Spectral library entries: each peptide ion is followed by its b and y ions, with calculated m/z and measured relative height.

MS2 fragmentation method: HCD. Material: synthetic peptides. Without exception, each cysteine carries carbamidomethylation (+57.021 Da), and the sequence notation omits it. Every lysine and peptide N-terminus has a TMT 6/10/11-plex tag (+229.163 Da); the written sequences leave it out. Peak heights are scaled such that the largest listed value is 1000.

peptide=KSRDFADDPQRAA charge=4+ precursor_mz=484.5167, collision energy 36
-----
  161.092|10 "y2"
  271.656|70 "y5++"
  315.868|160 "b4+++"
  317.193|20 "y3"
  388.569|20 "b6+++"
  426.912|340 "b7+++"
  445.252|50 "y4"
  465.254|1000 "b8+++"
  497.605|20 "b9+++"
  540.291|20 "b10+++"
  542.305|550 "y5"
  639.864|40 "b7++"
  657.331|60 "y6"
  697.377|80 "b8++"
  772.358|20 "y7"
  990.464|10 "y9"
-----

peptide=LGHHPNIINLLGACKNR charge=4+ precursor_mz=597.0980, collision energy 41
-----
  175.119|200 "y1"
  269.171|20 "b3++"
  289.162|30 "y2"
  337.700|100 "b4++"
  343.254|500 "b1"
  386.227|10 "b5++"
  400.276|780 "b2"
  403.729|20 "y4++"
  439.247|20 "y5++"
  443.248|170 "b6++"
  467.758|70 "y6++"
  499.790|50 "b7++"
  524.300|100 "y7++"
  537.335|1000 "b3"
  580.842|80 "y8++"
  613.354|40 "b9++"
  637.864|120 "y9++"
  674.394|230 "b4"
  694.406|90 "y10++"
  750.948|30 "y11++"
  806.450|40 "y4"
  807.969|20 "y12++"
  856.496|20 "y13++"
  877.488|30 "y5"
  934.509|260 "y6"
  1047.593|160 "y7"
  1160.677|60 "y8"
  1274.720|100 "y9"
  1387.804|50 "y10"
-----

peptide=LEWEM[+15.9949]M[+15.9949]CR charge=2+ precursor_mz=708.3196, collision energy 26
-----
  175.119|390 "y1"
  335.150|170 "y2"
  343.254|700 "b1"
  472.297|1000 "b2"
  482.185|60 "y3"
  629.220|230 "y4"
  658.376|270 "b3"
  758.263|90 "y5"
  787.419|930 "b4"
  934.454|280 "b5"
  944.342|280 "y6"
  1073.385|280 "y7"
  1081.490|130 "b6"
  1241.520|100 "b7"
-----

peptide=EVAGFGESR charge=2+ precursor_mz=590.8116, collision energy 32
-----
  175.119|250 "y1"
  262.151|1000 "y2"
  359.213|460 "b1"
  448.215|40 "y4"
  458.281|280 "b2"
  529.318|230 "b3"
  586.340|430 "b4"
  595.283|50 "y5"
  652.305|150 "y6"
  723.342|280 "y7"
  733.408|300 "b5"
  790.430|370 "b6"
  822.410|430 "y8"
  919.472|780 "b7"
  1006.504|180 "b8"
-----

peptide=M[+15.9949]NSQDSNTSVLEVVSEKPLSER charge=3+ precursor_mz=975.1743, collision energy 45
-----
  175.119|1000 "y1"
  304.162|170 "y2"
  377.206|130 "b1"
  391.194|280 "y3"
  479.798|170 "y6++"
  491.249|260 "b2"
  578.281|230 "b3"
  601.330|830 "y5"
  706.339|270 "b4"
  821.366|310 "b5"
  908.398|300 "b6"
  958.588|340 "y6"
  1022.441|110 "b7"
  1087.631|110 "y7"
  1174.663|410 "y8"
  1273.731|380 "y9"
  1372.800|260 "y10"
  1501.842|220 "y11"
  1614.926|190 "y12"
  1713.995|90 "y13"
-----

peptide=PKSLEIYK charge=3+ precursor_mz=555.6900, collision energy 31
-----
  342.744|140 "b2++"
  376.276|420 "y1"
  386.260|220 "b3++"
  442.802|550 "b4++"
  491.295|40 "y6++"
  507.323|1000 "b5++"
  539.339|560 "y2"
  563.865|520 "b6++"
  645.397|160 "b7++"
  652.423|370 "y3"
  669.924|90 "y7++"
  781.466|390 "y4"
  894.550|90 "y5"
  981.582|100 "y6"
  1013.640|70 "b5"
  1126.724|50 "b6"
-----

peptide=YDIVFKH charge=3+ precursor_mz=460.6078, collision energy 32
-----
  156.077|660 "y1"
  257.171|90 "y2++"
  330.705|190 "y3++"
  380.239|70 "y4++"
  393.234|60 "b1"
  436.781|70 "y5++"
  508.260|1000 "b2"
  513.335|390 "y2"
  612.873|870 "b6++"
  621.345|920 "b3"
  660.403|410 "y3"
  720.413|480 "b4"
  759.471|50 "y4"
  867.481|100 "b5"
-----

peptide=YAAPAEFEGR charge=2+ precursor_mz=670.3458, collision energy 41
-----
  175.119|820 "y1"
  232.140|920 "y2"
  361.183|60 "y3"
  393.234|720 "b1"
  464.271|890 "b2"
  508.251|380 "y4"
  535.308|1000 "b3"
  637.294|40 "y5"
  703.398|360 "b5"
  708.331|70 "y6"
  805.384|390 "y7"
  832.440|420 "b6"
  876.421|170 "y8"
  947.458|340 "y9"
-----

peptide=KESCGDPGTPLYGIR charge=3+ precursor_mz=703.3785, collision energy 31
-----
  175.119|50 "y1"
  294.218|10 "b1++"
  345.224|10 "y3"
  358.739|60 "b2++"
  359.716|20 "y6++"
  402.255|20 "b3++"
  482.270|30 "b4++"
  487.277|20 "y9++"
  508.288|20 "y4"
  510.781|20 "b5++"
  568.295|1000 "b6++"
  616.821|10 "b7++"
  621.372|10 "y5"
  645.332|30 "b8++"
  695.855|100 "b9++"
  718.425|90 "y6"
  800.924|50 "b11++"
  819.472|10 "y7"
  876.494|30 "y8"
  882.456|20 "b12++"
  910.966|40 "b13++"
  967.508|30 "b14++"
  973.547|540 "y9"
  1135.582|60 "b6"
  1145.595|10 "y11"
  1390.704|20 "b9"
-----

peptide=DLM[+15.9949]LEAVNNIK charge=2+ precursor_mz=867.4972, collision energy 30
-----
  345.197|490 "b1"
  376.276|1000 "y1"
  458.281|300 "b2"
  489.360|290 "y2"
  603.403|170 "y3"
  605.317|190 "b3"
  717.446|360 "y4"
  718.401|130 "b4"
  816.514|190 "y5"
  847.443|270 "b5"
  887.551|370 "y6"
  918.480|160 "b6"
  1016.594|220 "y7"
  1017.549|200 "b7"
  1129.678|200 "y8"
  1131.592|70 "b8"
  1245.635|100 "b9"
  1276.713|50 "y9"
  1358.719|60 "b10"
-----

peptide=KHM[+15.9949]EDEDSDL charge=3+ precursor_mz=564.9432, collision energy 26
-----
  132.102|190 "y1"
  247.129|150 "y2"
  334.161|20 "y3"
  362.747|20 "b2++"
  500.786|30 "b4++"
  558.300|70 "b5++"
  622.821|90 "b6++"
  680.334|250 "b7++"
  723.850|220 "b8++"
  781.364|1000 "b9++"
-----

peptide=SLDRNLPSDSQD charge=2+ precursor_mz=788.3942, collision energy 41
-----
  134.045|50 "y1"
  262.103|60 "y2"
  317.202|190 "b1"
  349.135|20 "y3"
  430.286|150 "b2"
  464.774|70 "b6++"
  513.301|70 "b7++"
  545.313|580 "b3"
  556.817|100 "b8++"
  614.330|1000 "b9++"
  648.247|270 "y6"
  657.846|80 "b10++"
  701.414|70 "b4"
  721.875|90 "b11++"
  761.331|40 "y7"
  815.457|130 "b5"
  928.541|100 "b6"
  1031.475|260 "y9"
  1146.502|50 "y10"
  1227.653|160 "b9"
  1259.586|70 "y11"
-----

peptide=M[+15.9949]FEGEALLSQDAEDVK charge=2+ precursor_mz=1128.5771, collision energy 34
-----
  376.276|600 "y1"
  377.206|160 "b1"
  475.344|1000 "y2"
  524.274|50 "b2"
  590.371|210 "y3"
  653.317|100 "b3"
  710.338|30 "b4"
  719.414|100 "y4"
  790.451|430 "y5"
  839.381|100 "b5"
  905.478|130 "y6"
  910.418|120 "b6"
  1023.502|130 "b7"
  1033.536|90 "y7"
  1120.568|340 "y8"
  1136.586|100 "b8"
  1223.618|20 "b9"
  1233.652|150 "y9"
  1346.736|70 "y10"
  1417.774|80 "y11"
  1466.703|30 "b11"
  1546.816|10 "y12"
  1603.838|70 "y13"
  1781.810|20 "b14"
  1879.949|10 "y15"
  1880.879|10 "b15"
-----

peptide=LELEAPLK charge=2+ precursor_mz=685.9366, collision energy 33
-----
  343.254|450 "b1"
  376.276|390 "y1"
  472.297|610 "b2"
  489.360|50 "y2"
  585.381|300 "b3"
  586.413|1000 "y3"
  657.450|610 "y4"
  714.424|740 "b4"
  785.461|720 "b5"
  786.492|480 "y5"
  882.513|40 "b6"
  899.576|280 "y6"
  995.597|110 "b7"
  1028.619|310 "y7"
-----